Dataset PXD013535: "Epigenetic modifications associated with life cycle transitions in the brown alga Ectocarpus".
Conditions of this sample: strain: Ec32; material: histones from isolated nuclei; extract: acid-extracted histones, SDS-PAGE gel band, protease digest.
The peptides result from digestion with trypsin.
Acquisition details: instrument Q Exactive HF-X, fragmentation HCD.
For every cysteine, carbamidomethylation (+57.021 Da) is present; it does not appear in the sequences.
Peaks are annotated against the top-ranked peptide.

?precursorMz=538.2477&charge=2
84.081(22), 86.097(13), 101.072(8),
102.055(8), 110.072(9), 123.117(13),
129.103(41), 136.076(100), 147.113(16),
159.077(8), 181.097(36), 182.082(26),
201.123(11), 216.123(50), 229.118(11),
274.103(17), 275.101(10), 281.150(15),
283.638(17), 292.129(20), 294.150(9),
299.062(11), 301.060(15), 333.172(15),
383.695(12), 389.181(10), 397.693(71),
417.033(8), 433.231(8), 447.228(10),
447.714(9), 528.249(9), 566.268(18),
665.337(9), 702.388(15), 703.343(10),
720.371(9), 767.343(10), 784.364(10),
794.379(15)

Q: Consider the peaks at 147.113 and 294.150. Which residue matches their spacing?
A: Gap 147.037: methionine (M) with oxidation, residue mass 147.035.

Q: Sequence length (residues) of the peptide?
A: Its length is 8 residues.

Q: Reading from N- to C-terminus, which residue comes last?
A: Lysine, K.

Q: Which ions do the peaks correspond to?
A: 136.076 Imm-Y, 129.103 y1-H2O, 84.081 Imm-K-NH3, 292.129 b2, 147.113 y1, 784.364 y6, 275.101 b2-NH3, 767.343 y6-NH3, 720.371 y6-CH4SO, 447.714 y7-H2O²⁺, 528.249 y4, 294.150 y2, 101.072 Imm-Q

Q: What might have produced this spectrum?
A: YQQQSFM(+15.99)K, confident, 99%

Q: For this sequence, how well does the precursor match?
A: Calculated m/z 538.2475 implies an error of +0.4 ppm.

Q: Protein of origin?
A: Eukaryotic translation initiation factor 3 subunit M (Esi_0073_0140, D7G6E6), residues 397 to 404.

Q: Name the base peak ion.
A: m/z 136.076: Imm-Y, the immonium ion of tyrosine.

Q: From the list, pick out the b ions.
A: b2.